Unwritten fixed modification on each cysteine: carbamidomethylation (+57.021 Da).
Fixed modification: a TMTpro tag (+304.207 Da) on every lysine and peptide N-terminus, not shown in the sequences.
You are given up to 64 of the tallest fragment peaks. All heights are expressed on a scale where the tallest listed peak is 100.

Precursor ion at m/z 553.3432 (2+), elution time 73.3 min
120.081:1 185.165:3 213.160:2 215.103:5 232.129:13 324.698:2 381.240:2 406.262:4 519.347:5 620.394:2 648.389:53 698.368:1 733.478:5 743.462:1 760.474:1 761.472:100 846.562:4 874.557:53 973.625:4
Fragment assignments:
y2	232.129
b1	406.262
b2	519.347
b3	648.389
b4	761.472
b5	874.557
b6	973.625
y2-NH3	215.103
b4-H2O	743.462
a3	620.394
a4	733.478
a5	846.562
int. LV-CO	185.165
int. LV	213.160
Proposed sequence: TLELLVN (99%)
Formula: C44[13C]7H89N9[15N]2O15; Monoisotopic mass: 1104.6715 Da; Precursor error: +0.3 ppm; Bond coverage: 6 of 6; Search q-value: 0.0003; Protein's organism: Mus musculus; Specificity: one end was not made by the enzyme; Order not fixed by the main ion series: none

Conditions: Sampled organism(s): Mus musculus. The sample: extract: streptavidin-enriched biotinylated proteins; fraction: fraction 5. Proteolysis: trypsin. How were the ions fragmented? By HCD.